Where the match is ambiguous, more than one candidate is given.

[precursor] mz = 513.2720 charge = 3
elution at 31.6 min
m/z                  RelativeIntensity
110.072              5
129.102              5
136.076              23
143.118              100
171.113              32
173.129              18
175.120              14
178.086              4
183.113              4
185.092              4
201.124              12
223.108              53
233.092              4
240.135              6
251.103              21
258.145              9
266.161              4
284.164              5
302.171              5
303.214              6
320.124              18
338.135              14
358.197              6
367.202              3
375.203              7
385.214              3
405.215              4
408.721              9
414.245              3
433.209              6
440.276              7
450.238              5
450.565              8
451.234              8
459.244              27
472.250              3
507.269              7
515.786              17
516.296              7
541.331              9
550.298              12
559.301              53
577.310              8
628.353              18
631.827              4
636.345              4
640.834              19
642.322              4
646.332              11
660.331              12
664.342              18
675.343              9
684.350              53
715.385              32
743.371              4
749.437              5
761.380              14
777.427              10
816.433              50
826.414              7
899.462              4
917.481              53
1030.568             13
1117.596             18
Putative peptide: GLSYSLTTSSTHKR - 99%
Modified residues: none | Elemental formula: C65H108N20O23 | Share of listed intensity explained: 81% | Bond coverage: 11 of 13 | Protein match: Ras-related protein Rab-40A-like (RAB40AL, P0C0E4) | Location: 238-251 | Neutral mass: 1536.794 Da | Order not fixed by the main ion series: G1-L2, S10-T11
Peak identities:
175.120  y1
303.214  y2
440.276  y3
628.353  y5
715.385  y6
358.197  y6++
816.433  y7
408.721  y7++
917.481  y8
459.244  y8++
1030.568  y9
515.786  y9++
1117.596  y10
559.301  y10++
640.834  y11++
684.350  y12++
171.113  b2
258.145  b3
450.238  y8-H2O++
550.298  y10-H2O++
631.827  y11-H2O++
675.343  y12-H2O++
240.135  b3-H2O
143.118  a2
507.269  p-H2O+++
173.129  internal-LS-CO
183.113  internal-LS-H2O
201.124  internal-LS
223.108  internal-SY-CO
233.092  internal-SY-H2O
251.103  internal-SY
266.161  internal-HK
302.171  internal-SLT
320.124  internal-SYS-H2O
338.135  internal-SYS
110.072  immonium H
136.076  immonium Y

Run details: The analysed material came from Homo sapiens. The digesting enzyme was trypsin. The data were collected using HCD fragmentation.